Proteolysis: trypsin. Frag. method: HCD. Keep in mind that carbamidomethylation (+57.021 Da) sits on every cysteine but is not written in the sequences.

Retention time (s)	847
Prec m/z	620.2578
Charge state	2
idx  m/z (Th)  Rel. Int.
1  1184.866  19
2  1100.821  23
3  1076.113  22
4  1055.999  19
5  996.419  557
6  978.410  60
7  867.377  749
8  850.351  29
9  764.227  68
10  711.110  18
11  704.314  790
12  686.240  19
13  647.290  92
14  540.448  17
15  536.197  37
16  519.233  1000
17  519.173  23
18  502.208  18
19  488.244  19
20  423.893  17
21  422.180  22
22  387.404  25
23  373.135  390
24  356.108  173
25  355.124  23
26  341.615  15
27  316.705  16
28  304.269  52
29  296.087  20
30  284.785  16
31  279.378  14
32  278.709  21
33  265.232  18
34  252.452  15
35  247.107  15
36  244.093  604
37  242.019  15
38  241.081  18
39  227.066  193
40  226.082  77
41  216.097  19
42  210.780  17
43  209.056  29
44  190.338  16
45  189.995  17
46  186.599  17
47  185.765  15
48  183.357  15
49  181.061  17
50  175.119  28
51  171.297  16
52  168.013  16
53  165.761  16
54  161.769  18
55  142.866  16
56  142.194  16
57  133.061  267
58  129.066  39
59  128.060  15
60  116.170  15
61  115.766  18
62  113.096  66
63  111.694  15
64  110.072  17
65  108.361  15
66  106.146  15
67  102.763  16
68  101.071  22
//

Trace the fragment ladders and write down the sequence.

The precursor, m/z 620.2578 with charge state 2+, has neutral mass 1238.501 Da.

Series: y; read from: C-terminus; start: water plus a proton (19.018):
y1 175.119: +156.101 = R
y3 422.180: +247.061 = a mass that would fit C(+57.02) + S
y4 519.233: +97.053 = P
y5 647.290: +128.057 = Q
y6 704.314: +57.024 = G
y7 867.377: +163.063 = Y
y8 996.419: +129.042 = E
Mass difference, last y ion to MH+: 243.09 = a mass that would fit D + Q, or E + N, or G + W

From the N-terminus, the b series, with one proton (1.007) as its origin:
b2 244.093: +243.086 = a mass that would fit D + Q, or E + N, or G + W
b3 373.135: +129.042 = E
b4 536.197: +163.062 = Y

These singly charged ions give only part of the sequence: <243.086>EYGQP<247.061>R.

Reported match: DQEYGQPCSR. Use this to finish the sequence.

243.086 Da is DQ, whose residues add up to 243.086.
247.061 Da is C[Carbamidomethyl]S, whose residues add up to 247.063.
Calculated mass 1238.499 Da; observed 1238.501 Da.

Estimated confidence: confident, 99%
Fragment annotation: 519.233 -> y4, 704.314 -> y6, 867.377 -> y7, 244.093 -> b2, 996.419 -> y8, 373.135 -> b3, 227.066 -> b2-17, 356.108 -> b3-17, 647.290 -> y5, 226.082 -> b2-18, 978.410 -> y8-18, 536.197 -> b4, 850.351 -> y7-17, 175.119 -> y1, 519.173 -> b4-17, 355.124 -> b3-18, 422.180 -> y3, 101.071 -> Imm-Q, 216.097 -> a2, 502.208 -> y4-17